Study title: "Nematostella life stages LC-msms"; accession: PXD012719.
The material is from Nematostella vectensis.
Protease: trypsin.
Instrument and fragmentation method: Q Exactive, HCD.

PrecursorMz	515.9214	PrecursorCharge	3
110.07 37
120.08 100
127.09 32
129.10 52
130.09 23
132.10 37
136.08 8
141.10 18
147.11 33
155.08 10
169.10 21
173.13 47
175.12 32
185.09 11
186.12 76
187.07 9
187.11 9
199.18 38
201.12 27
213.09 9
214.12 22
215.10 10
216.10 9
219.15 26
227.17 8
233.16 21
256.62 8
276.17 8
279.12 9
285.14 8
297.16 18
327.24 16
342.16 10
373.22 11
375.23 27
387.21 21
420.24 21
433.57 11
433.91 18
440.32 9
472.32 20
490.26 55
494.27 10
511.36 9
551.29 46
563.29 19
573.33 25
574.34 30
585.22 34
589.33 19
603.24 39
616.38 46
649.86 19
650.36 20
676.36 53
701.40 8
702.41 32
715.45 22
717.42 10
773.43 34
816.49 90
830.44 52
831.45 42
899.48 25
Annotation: 110.07 Imm-H, 120.08 Imm-F, 175.12 y1, 276.17 y2, 342.16 b3, 375.23 y3, 387.21 y7++, 490.26 y4, 585.22 b5-H2O, 589.33 y5, 603.24 b5, 676.36 y6, 830.44 y8
Sequences that fit:
  HGFC[Carbamidomethyl]TLGPSVDVTR (confidence 0.99)
Chemical formula: C66H104N20O21S | Precursor error: +1.2 ppm | Intensity explained: 29% | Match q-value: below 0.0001 | Source protein: Uncharacterized protein (NEMVEDRAFT_v1g237598, A7SYK6) | Neutral mass: 1544.742 Da | Order not shown by the fragments: H1-F3, C4-T5